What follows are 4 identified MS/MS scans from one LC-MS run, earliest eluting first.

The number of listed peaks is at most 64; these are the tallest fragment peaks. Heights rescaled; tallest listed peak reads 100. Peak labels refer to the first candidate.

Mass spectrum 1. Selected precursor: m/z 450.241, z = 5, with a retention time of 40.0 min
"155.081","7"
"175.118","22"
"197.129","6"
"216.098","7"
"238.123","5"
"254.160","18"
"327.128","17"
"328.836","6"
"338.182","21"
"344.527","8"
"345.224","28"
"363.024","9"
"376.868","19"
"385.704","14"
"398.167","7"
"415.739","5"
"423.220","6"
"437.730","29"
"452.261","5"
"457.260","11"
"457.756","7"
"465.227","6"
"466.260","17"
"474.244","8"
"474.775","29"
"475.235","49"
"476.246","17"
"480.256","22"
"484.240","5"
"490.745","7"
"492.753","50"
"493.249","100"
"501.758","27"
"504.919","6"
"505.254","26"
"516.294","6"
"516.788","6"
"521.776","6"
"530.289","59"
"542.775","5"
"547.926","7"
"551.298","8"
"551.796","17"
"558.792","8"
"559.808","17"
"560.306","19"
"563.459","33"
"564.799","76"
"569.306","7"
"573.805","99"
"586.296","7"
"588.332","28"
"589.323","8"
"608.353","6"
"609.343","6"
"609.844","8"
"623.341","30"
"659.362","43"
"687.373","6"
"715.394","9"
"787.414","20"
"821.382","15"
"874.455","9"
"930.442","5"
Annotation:
- 175.12: y1 +R
- 338.18: y2 +Y
- 475.24: y3 +H
- 238.12: y3^2+
- 588.33: y4 +L
- 659.36: y5 +A
- 787.41: y6 +Q
- 874.46: y7 +S
- 437.73: y7^2+
- 501.76: y8^2+ +Q
- 551.30: y9^2+ +V
- 254.16: b2 +PR
- 480.26: b4 +PE
- 415.74: b7^2+ +PRP
- 466.26: b8^2+ +T
- 530.29: b9^2+ +Q
- 573.81: b10^2+ +S
- 623.34: b11^2+ +V
- 687.37: b12^2+ +Q
- 385.70: y6-NH3^2+
- 492.75: y8-H2O^2+
- 493.25: y8-NH3^2+
- 542.78: y9-NH3^2+
- 586.30: y10-NH3^2+
- 715.39: b6-H2O
- 457.26: b8-H2O^2+
- 521.78: b9-NH3^2+
- 564.80: b10-H2O^2+
- 452.26: a4
- 216.10: int(QS)
ID: PRPEPRPTQSVQSQALHYR
ID confidence: secure, 99%

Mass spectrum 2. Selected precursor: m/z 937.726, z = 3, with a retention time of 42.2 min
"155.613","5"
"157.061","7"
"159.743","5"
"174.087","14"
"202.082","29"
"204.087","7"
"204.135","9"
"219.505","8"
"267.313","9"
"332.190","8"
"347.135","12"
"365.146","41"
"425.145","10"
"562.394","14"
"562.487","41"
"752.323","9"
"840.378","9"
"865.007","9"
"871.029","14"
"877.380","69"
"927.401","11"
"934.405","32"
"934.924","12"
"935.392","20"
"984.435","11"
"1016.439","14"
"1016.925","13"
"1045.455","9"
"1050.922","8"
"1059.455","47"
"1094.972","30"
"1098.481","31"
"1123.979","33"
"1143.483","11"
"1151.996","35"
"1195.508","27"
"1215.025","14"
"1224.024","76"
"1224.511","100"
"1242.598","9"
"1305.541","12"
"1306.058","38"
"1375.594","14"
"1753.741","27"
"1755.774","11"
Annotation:
- 204.14: y2 +GK
- 332.19: y3 +Q
- 840.38: y9
- 927.40: y10 +S
- 984.44: y11 +G
- 1098.48: y13 +GG
- 1375.59: y16 +GGY
- 1753.74: y20
- 877.38: y20^2+
- 934.41: y21^2+ +N
- 1059.46: y23^2+ +SY
- 1094.97: y24^2+ +A
- 1152.00: y26^2+ +GG
- 1195.51: y27^2+ +S
- 1224.02: y28^2+ +G
- 1305.54: y29^2+ +Y
- 202.08: b2 +NS
- 365.15: b3 +Y
- 1050.92: y23-NH3^2+
- 1143.48: y26-NH3^2+
- 1215.03: y28-H2O^2+
- 347.14: b3-H2O
- 174.09: a2
ID: NSYGSGGASYNPGSHGGYGGGSGGGSSYQGK
ID confidence: secure, 99%

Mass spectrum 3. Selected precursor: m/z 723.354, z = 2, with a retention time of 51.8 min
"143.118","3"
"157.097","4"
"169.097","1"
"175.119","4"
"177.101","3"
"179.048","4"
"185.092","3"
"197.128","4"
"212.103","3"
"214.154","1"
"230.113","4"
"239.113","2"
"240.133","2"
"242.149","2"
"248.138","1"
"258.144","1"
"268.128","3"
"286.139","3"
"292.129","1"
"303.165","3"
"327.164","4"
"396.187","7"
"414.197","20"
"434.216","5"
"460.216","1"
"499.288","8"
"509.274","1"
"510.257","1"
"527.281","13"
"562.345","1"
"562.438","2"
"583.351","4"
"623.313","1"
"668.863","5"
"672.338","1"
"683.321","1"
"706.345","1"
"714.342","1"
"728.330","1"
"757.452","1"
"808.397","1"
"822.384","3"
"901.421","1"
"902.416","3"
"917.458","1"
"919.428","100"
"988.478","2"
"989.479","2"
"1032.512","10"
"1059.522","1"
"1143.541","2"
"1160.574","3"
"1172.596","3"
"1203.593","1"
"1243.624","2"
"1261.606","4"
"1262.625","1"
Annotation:
- 175.12: y1 +R
- 434.22: y3 +VC(+57.02)
- 919.43: y8
- 460.22: y8^2+
- 1032.51: y9 +I
- 1160.57: y10 +Q
- 1261.61: y11 +T
- 185.09: b2 +SP
- 286.14: b3 +T
- 414.20: b4 +Q
- 527.28: b5 +I
- 901.42: y8-H2O
- 1143.54: y10-NH3
- 268.13: b3-H2O
- 396.19: b4-H2O
- 509.27: b5-H2O
- 510.26: b5-NH3
- 157.10: a2
- 258.14: a3
- 499.29: a5
- 714.34: prec-H2O^2+
- 197.13: int(PV)
- 212.10: int(TQ-H2O)
- 214.15: int(QI-CO)
- 230.11: int(TQ)
- 242.15: int(QI)
- 327.16: int(PTQ)
ID: SPTQIPVSSDVC(+57.02)R
ID confidence: secure, 99%

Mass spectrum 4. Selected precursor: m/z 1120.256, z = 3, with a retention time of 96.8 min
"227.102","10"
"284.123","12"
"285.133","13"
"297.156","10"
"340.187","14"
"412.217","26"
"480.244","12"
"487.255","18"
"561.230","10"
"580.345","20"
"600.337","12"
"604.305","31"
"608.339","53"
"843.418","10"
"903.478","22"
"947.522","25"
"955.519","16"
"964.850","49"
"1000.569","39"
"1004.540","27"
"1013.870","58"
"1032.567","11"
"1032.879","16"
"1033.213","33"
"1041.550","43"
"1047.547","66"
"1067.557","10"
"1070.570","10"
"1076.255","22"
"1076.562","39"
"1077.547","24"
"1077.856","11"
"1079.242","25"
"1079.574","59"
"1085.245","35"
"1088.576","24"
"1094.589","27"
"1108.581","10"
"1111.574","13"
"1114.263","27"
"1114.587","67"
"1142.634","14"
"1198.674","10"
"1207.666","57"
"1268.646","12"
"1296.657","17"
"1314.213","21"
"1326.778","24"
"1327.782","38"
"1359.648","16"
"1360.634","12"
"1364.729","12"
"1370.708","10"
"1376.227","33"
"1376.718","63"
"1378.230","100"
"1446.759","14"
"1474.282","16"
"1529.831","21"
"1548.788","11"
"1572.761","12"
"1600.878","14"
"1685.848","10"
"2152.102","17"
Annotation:
- 604.31: y5
- 1359.65: y12
- 1572.76: y14 +GR
- 1685.85: y15 +L
- 843.42: y15^2+
- 2152.10: y20
- 1076.56: y20^2+
- 1376.23: y25^2+
- 1474.28: y27^2+ +PV
- 412.22: b4
- 608.34: b6 +PV
- 947.52: b9 +PLE
- 1094.59: b10 +F
- 1207.67: b11 +I
- 1000.57: b19^2+
- 1198.67: b23^2+
- 1314.21: b25^2+ +C(+57.02)A
- 1378.23: b26^2+ +Q
- 1446.76: b27^2+ +H
- 1067.56: y20-H2O^2+
- 1077.55: b10-NH3
- 580.35: a6
- 1114.26: prec-H2O^3+
- 1114.59: prec-NH3^3+
- 227.10: int(PE)
- 284.12: int(GPE)
- 285.13: int(HF)
- 297.16: int(PAQ)
- 340.19: int(PLE)
- 487.26: int(PLEF)
- 600.34: int(PLEFI)
- 1376.72: y25^2+ isotope
ID: KGPEPVPLEFIPAQGLLGRPGELC(+57.02)AQHFTLS
ID confidence: probable, 90%

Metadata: The biological source of the sample is Homo sapiens. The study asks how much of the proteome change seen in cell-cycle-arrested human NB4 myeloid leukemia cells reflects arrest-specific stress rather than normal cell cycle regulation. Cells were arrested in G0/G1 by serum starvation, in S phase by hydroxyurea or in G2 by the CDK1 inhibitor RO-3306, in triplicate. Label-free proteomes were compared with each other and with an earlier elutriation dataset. Which fragmentation method? HCD.